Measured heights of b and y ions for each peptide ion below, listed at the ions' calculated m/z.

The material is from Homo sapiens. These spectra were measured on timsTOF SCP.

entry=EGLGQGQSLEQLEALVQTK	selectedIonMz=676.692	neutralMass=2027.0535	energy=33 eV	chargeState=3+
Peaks
1) 1240.6168 : 50 <b12>
2) 1158.6365 : 38 <y10>
3) 1127.5327 : 64 <b11>
4) 1029.5939 : 6 <y9>
5) 999.4742 : 33 <b10>
6) 901.5353 : 100 <y8>
7) 870.4316 : 26 <b9>
8) 788.4512 : 100 <y7>
9) 772.4199 : 75 <y14++>
10) 757.3475 : 45 <b8>
11) 670.3155 : 33 <b7>
12) 659.4086 : 62 <y6>
13) 588.3715 : 83 <y5>
14) 542.2569 : 24 <b6>
15) 485.2354 : 59 <b5>
16) 475.2875 : 34 <y4>
17) 451.2713 : 100 <y8++>
18) 376.2191 : 88 <y3>
19) 357.1768 : 40 <b4>
20) 248.1605 : 75 <y2>

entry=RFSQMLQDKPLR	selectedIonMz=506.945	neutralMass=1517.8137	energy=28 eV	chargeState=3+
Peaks
1) 1006.4775 : 18 <b8>
2) 869.5203 : 34 <y7>
3) 763.3920 : 16 <b6>
4) 756.4363 : 48 <y6>
5) 650.3079 : 27 <b5>
6) 628.3777 : 64 <y5>
7) 608.3293 : 33 <y10++>
8) 519.2674 : 97 <b4>
9) 513.3508 : 40 <y4>
10) 503.7424 : 39 <b8++>
11) 391.2088 : 55 <b3>
12) 385.2558 : 100 <y3>
13) 378.7218 : 49 <y6++>
14) 314.6925 : 69 <y5++>

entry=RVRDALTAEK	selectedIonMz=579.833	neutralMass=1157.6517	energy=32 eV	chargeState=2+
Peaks
1) 747.3883 : 8 <y7>
2) 632.3614 : 81 <y6>
3) 561.3243 : 55 <y5>
4) 527.3049 : 47 <b4>
5) 448.2402 : 100 <y4>
6) 412.2779 : 81 <b3>
7) 347.1925 : 64 <y3>

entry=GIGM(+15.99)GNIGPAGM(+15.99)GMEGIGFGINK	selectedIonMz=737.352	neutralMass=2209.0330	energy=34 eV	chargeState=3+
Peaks
1) 1088.4863 : 36 <b12>
2) 941.4509 : 31 <b11>
3) 934.4993 : 83 <y9>
4) 805.4567 : 40 <y8>
5) 776.3683 : 100 <y16++>
6) 748.4352 : 87 <y7>
7) 635.3511 : 84 <y6>
8) 546.2341 : 52 <b6>
9) 431.2613 : 79 <y4>

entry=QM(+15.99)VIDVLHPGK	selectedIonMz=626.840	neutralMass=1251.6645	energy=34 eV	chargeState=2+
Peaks
1) 977.5778 : 66 <y9>
2) 952.4921 : 34 <b8>
3) 878.5094 : 49 <y8>
4) 765.4254 : 75 <y7>
5) 702.3491 : 16 <b6>
6) 650.3984 : 61 <y6>
7) 551.3300 : 61 <y5>
8) 488.2537 : 52 <b4>
9) 438.2459 : 57 <y4>
10) 375.1697 : 59 <b3>
11) 301.1870 : 100 <y3>
12) 276.1013 : 86 <b2>

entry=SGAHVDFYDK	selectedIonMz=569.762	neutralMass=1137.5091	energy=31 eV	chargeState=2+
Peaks
1) 1051.4844 : 30 <y9>
2) 992.4108 : 42 <b9>
3) 923.4258 : 93 <y7>
4) 877.3839 : 62 <b8>
5) 786.3668 : 73 <y6>
6) 714.3206 : 48 <b7>
7) 687.2985 : 43 <y5>
8) 572.2715 : 68 <y4>
9) 567.2521 : 84 <b6>
10) 452.2252 : 97 <b5>
11) 425.2031 : 42 <y3>
12) 353.1568 : 100 <b4>
13) 262.1397 : 62 <y2>

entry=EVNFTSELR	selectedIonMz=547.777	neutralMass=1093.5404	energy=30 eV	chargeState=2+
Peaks
1) 920.4360 : 12 <b8>
2) 866.4366 : 32 <y7>
3) 752.3937 : 29 <y6>
4) 605.3253 : 100 <y5>
5) 591.2773 : 2 <b5>
6) 504.2776 : 40 <y4>
7) 417.2456 : 12 <y3>
8) 343.1612 : 9 <b3>
9) 288.2030 : 19 <y2>
10) 229.1183 : 13 <b2>

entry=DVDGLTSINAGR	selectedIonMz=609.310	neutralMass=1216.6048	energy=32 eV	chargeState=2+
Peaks
1) 1102.5851 : 25 <y11>
2) 1003.5167 : 83 <y10>
3) 986.4789 : 30 <b10>
4) 888.4897 : 29 <y9>
5) 831.4683 : 19 <y8>
6) 801.3989 : 60 <b8>
7) 718.3842 : 100 <y7>
8) 688.3148 : 38 <b7>
9) 617.3365 : 55 <y6>
10) 601.2828 : 9 <b6>
11) 530.3045 : 37 <y5>
12) 500.2351 : 45 <b5>
13) 417.2205 : 49 <y4>
14) 387.1510 : 57 <b4>
15) 330.1296 : 35 <b3>
16) 303.1775 : 27 <y3>
17) 215.1026 : 44 <b2>

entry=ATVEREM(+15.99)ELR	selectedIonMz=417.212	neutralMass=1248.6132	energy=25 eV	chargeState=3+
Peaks
1) 693.3236 : 41 <y5>
2) 589.7953 : 43 <y9++>
3) 564.2810 : 48 <y4>
4) 539.2715 : 59 <y8++>
5) 489.7373 : 100 <y7++>
6) 481.7160 : 54 <b8++>
7) 425.2160 : 54 <y6++>
8) 417.2456 : 21 <y3>
9) 288.2030 : 48 <y2>
10) 272.1605 : 23 <b3>

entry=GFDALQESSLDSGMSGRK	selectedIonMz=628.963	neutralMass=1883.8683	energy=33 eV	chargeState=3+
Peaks
1) 950.4724 : 29 <y9>
2) 840.8965 : 84 <y16++>
3) 837.3883 : 57 <y8>
4) 783.3831 : 100 <y15++>
5) 747.8645 : 54 <y14++>
6) 722.3614 : 19 <y7>
7) 691.3224 : 47 <y13++>
8) 635.3293 : 56 <y6>
9) 632.3038 : 33 <b6>
10) 627.2932 : 51 <y12++>
11) 578.3079 : 36 <y5>
12) 504.2453 : 40 <b5>
13) 447.2674 : 48 <y4>
14) 391.1612 : 42 <b4>
15) 360.2354 : 54 <y3>
16) 320.1241 : 48 <b3>

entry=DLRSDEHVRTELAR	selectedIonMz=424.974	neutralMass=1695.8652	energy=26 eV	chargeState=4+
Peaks
1) 716.3210 : 48 <b6>
2) 605.3022 : 71 <b10++>
3) 587.2784 : 20 <b5>
4) 555.8044 : 47 <y9++>
5) 491.2831 : 100 <y8++>
6) 488.2827 : 78 <y4>
7) 472.2514 : 63 <b4>
8) 422.7536 : 92 <y7++>
9) 385.2194 : 45 <b3>
10) 359.2401 : 49 <y3>
11) 246.1561 : 55 <y2>

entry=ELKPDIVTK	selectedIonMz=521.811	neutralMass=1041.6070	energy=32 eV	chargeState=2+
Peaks
1) 913.5717 : 7 <y8>
2) 896.5088 : 9 <b8>
3) 800.4876 : 21 <y7>
4) 696.3926 : 37 <b6>
5) 672.3926 : 100 <y6>
6) 583.3086 : 38 <b5>
7) 575.3399 : 32 <y5>
8) 460.3130 : 18 <y4>
9) 371.2289 : 22 <b3>
10) 347.2289 : 26 <y3>
11) 248.1605 : 24 <y2>

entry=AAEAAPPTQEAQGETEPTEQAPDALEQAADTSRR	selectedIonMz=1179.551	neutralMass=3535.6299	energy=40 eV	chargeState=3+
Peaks
1) 1513.7003 : 52 <y28++>
2) 978.4745 : 52 <y18++>
3) 966.4527 : 67 <b10>
4) 837.4101 : 78 <b9>
5) 715.3552 : 51 <y13++>
6) 414.1983 : 100 <b5>
7) 272.1241 : 75 <b3>

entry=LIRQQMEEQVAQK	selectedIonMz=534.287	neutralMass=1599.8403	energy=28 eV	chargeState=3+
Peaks
1) 1028.5193 : 39 <b8>
2) 962.4612 : 48 <y8>
3) 831.4207 : 40 <y7>
4) 770.4341 : 23 <b6>
5) 744.3854 : 78 <y12++>
6) 702.3781 : 48 <y6>
7) 687.8433 : 88 <y11++>
8) 663.8453 : 40 <b11++>
9) 639.3937 : 32 <b5>
10) 578.7926 : 47 <b9++>
11) 573.3355 : 34 <y5>
12) 511.3351 : 31 <b4>
13) 450.2420 : 53 <b7++>
14) 445.2769 : 36 <y4>
15) 385.7207 : 100 <b6++>
16) 383.2765 : 48 <b3>
17) 346.2085 : 87 <y3>
18) 320.2005 : 70 <b5++>